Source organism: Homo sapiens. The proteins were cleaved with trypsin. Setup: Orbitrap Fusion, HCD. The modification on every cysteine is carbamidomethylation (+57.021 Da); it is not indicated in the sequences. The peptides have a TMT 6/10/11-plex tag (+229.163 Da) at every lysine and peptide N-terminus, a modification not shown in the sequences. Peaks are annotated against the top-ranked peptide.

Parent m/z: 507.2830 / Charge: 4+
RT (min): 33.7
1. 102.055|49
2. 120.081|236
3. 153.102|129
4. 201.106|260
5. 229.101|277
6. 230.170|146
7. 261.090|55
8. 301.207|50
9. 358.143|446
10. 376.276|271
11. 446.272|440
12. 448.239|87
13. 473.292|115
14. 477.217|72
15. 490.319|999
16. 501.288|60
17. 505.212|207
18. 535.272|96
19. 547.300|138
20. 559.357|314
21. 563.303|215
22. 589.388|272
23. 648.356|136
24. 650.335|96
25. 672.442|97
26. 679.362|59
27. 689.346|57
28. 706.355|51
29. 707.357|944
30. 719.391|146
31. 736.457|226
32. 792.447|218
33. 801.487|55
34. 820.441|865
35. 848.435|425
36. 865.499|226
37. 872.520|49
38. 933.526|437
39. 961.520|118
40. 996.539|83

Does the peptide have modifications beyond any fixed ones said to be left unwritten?
No modification to report.

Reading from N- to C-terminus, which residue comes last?
Lysine [K].

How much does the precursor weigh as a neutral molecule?
With 1.00728 as the proton mass, (m/z − 1.00728) × 4 = 2025.103 Da.

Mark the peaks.
102.055: Imm-E; 120.081: Imm-F; 201.106: PM-CO internal; 229.101: PM internal; 230.170: cleaved tag; 261.090: ME internal; 301.207: b1; 358.143: PME internal; 376.276: y1; 473.292: y2-NH3; 490.319: y2; 505.212: PMEF internal; 547.300: y7^2; 563.303: b3; 589.388: y3; 650.335: b4; 679.362: a5; 689.346: b5-H2O; 707.357: b5; 736.457: y4; 792.447: a6; 820.441: b6; 865.499: y5; 933.526: b7; 996.539: y6

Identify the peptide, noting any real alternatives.
- AFDSGIIPMEFVNK (near certain)

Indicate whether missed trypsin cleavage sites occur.
None present.